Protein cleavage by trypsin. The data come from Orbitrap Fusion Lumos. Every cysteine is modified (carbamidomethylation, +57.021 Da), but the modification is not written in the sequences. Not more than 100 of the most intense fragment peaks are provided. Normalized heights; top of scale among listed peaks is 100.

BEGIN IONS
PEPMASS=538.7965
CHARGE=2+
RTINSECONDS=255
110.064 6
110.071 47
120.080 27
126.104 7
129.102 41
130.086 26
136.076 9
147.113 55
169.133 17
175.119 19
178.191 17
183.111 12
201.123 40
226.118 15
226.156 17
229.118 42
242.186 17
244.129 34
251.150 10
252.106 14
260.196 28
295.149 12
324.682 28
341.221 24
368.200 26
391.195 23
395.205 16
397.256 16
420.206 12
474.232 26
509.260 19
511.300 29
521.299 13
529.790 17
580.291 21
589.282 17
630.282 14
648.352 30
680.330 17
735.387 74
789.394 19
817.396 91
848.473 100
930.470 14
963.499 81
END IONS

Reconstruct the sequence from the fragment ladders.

A precursor at m/z 538.7965 with charge 2+ means a neutral mass of 1075.578 Da.

y series read C-terminus first; origin at water plus a proton (19.018):
y1 147.113: +128.095 = K
y2 260.196: +113.083 = L/I
y3 397.256: +137.060 = H
y4 511.300: +114.044 = N
y5 648.352: +137.052 = H
y6 735.387: +87.035 = S
y7 848.473: +113.086 = L/I
y8 963.499: +115.026 = D
Final y -> MH+: 113.09 = L/I

Starting from a proton (1.007), the b series reads from the N-terminus:
b2 229.118: +228.111 = a gap (could be D + L/I, or E + V, or M + P, in either order)
b 680.330: +451.212 = a stretch that the mass alone does not identify
b 817.396: +137.066 = H
b 930.470: +113.074 = L/I
Spacing between the final b ion and MH+ minus water: 128.11 = K

The matched peptide reads LDLSHNHIK and has a calculated mass of 1075.577 Da. The ladders do not distinguish L from I.

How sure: 99%
Fragment ions:
- 110.07: imm. H
- 129.10: y1-H2O
- 130.09: y1-NH3
- 147.11: y1
- 201.12: a2
- 229.12: b2
- 242.19: y2-H2O
- 251.15: int. HI
- 252.11: int. HN
- 260.20: y2
- 324.68: y5++
- 368.20: y6++
- 397.26: y3
- 511.30: y4
- 529.79: p-H2O++
- 648.35: y5
- 680.33: b6
- 735.39: y6
- 789.39: a7
- 817.40: b7
- 848.47: y7
- 930.47: b8
- 963.50: y8